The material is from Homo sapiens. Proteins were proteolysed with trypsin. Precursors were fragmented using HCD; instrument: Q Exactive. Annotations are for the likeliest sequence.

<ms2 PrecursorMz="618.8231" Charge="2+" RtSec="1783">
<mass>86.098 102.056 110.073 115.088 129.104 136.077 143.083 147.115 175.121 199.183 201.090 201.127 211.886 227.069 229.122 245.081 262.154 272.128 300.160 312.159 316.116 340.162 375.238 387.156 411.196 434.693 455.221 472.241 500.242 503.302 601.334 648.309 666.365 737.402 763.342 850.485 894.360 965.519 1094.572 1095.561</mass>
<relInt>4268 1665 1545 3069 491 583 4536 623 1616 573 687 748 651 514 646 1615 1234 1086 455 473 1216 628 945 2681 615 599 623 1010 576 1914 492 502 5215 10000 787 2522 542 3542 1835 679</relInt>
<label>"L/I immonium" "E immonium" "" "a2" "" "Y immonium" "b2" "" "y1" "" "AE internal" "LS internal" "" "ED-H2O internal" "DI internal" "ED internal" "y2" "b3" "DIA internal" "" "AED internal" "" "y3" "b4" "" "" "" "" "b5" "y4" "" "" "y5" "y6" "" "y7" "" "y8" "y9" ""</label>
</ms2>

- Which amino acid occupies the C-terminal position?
  Arginine (R)

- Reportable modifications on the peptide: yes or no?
  No, there is none to report.

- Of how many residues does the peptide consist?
  The peptide is 11 residues long.

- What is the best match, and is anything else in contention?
  AAEDIAYQLSR
Chance of being right: 99%
Other candidates: -

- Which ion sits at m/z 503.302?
  The ion observed at m/z 503.302 is y4. It represents the last 4 residues (QLSR), charge 1+.

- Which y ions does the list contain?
  y1, y2, y3, y4, y5, y6, y7, y8 and y9.

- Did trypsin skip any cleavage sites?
  No.